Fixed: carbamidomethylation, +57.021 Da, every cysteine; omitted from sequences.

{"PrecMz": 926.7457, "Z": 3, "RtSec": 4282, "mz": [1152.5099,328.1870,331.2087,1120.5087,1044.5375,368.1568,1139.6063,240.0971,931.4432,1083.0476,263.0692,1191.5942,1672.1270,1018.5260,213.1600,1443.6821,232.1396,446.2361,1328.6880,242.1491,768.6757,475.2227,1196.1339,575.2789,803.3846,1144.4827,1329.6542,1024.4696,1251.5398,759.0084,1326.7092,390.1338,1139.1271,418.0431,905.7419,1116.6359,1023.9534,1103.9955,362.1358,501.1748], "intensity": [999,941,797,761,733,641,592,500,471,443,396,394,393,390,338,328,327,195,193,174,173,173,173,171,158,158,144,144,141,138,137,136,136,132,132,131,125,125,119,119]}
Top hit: IVDM[Oxidation]PCNEM[Oxidation]NVDHFIQEVEDVGR - very high, 99%
Formula: C115H180N32O42S3
Error: +2.1 ppm
Intensity explained: 61%
Cleavages seen: 14 of 22
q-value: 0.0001
Protein match: Granny smith, isoform F (grsm, A0A0C4FEI8)
Species: Drosophila melanogaster
Residues the ladder does not order: I1-V2, N7-V11, D12-H13, E17-V18, G22-R23
Fragment assignments:
mz,ion
213.16,b2
232.14,y2
242.15,int(IQ)
263.07,int(DM[Oxidation])
328.19,b3
331.21,y3
362.14,int(VDM[Oxidation])
446.24,y4
475.22,b4
501.17,int(PCNE)
575.28,y5
803.38,y7
931.44,y8
1023.95,y17++
1044.54,y9
1104.00,y18++
1120.51,y19-CH4SO++
1152.51,y19++
1191.59,y10
1443.68,y12

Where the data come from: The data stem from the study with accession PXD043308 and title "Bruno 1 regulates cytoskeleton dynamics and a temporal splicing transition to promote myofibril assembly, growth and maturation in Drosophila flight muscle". Sample origin: Drosophila melanogaster. Recorded for this sample: material: flight muscle. The proteins were cleaved with trypsin. The fragmentation method was HCD, and the measurements were made on Q Exactive HF.